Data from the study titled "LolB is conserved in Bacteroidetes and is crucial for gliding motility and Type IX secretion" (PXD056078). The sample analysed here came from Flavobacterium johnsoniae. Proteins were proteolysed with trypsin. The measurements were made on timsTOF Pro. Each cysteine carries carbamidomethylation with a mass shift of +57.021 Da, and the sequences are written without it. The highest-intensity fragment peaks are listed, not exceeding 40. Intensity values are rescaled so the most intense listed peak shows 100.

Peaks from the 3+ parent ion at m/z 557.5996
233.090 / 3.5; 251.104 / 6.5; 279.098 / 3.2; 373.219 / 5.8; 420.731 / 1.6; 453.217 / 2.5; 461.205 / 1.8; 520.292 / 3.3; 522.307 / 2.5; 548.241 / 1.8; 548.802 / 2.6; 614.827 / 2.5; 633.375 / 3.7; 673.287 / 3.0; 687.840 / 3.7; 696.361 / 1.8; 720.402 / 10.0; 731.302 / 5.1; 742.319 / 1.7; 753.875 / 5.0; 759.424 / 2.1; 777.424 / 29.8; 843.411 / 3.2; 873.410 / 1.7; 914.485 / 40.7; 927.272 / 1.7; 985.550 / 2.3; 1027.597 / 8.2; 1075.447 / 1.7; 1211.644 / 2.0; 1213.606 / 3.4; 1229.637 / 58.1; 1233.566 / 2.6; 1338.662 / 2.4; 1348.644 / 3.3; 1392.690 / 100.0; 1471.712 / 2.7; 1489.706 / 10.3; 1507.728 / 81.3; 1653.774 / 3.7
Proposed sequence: YDYNSIHGSIFTPR selected as M+1, very likely, 85%
Bonds covered: 9 of 13
Neutral mass: 1669.777 Da (M+1 peak)
Peak labels: 914.485 (y8) | 777.424 (y7) | 1489.706 (y13-NH3) | 720.402 (y6) | 251.104 (a2) | 373.219 (y3) | 753.875 (y13²⁺) | 633.375 (y5) | 687.840 (y12-NH3²⁺) | 520.292 (y4) | 279.098 (b2) | 548.802 (y10-H2O²⁺) | 614.827 (y11²⁺) | 759.424 (y7-H2O) | 696.361 (y12²⁺)